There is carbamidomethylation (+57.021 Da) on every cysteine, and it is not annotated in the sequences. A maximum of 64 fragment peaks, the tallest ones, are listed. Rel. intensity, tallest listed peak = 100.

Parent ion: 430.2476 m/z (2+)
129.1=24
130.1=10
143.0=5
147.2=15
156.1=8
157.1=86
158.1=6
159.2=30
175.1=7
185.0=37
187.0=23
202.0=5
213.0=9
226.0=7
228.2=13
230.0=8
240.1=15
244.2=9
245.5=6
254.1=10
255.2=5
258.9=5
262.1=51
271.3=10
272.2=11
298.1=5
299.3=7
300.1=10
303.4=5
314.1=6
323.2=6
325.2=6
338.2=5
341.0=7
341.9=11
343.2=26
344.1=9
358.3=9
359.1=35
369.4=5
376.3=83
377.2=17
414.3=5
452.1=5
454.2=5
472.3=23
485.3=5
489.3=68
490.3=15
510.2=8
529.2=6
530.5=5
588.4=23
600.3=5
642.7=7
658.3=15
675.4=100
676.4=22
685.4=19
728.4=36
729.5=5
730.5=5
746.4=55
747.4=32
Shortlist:
  LASVLNDK [99%]
Formula: C37H66N10O13; Calculated mass: 858.4811 Da; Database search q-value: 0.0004; Observed mass: 858.481 Da; Stretches of unproven order: none
Peak assignments:
| m/z | ion |
|---|---|
| 129.1 | y1-18 |
| 147.2 | y1 |
| 157.1 | a2 |
| 185.0 | b2 |
| 244.2 | a3 or y2-18 |
| 254.1 | b3-18 |
| 262.1 | y2 |
| 272.2 | b3 |
| 358.3 | y3-18 |
| 376.3 | y3 |
| 377.2 | y3 M+1 |
| 472.3 | y4-17 |
| 489.3 | y4 |
| 490.3 | y4 M+1 |
| 588.4 | y5 |
| 658.3 | y6-17 |
| 675.4 | y6 |
| 676.4 | y6 M+1 |
| 746.4 | y7 |
| 747.4 | y7 M+1 |

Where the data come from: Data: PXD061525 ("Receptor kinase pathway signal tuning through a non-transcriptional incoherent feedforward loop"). The sample under study is from Arabidopsis thaliana. The sample: treatment: CLE45 peptide; material: roots; dose: 20 nM; time: 3 h treatment; extract: anti-GFP immunoprecipitate, gel lane 15-250 kDa. The sample was digested using trypsin. Instrument used: Orbitrap Fusion. Low-resolution MS/MS; allow 0.5 m/z on fragment masses.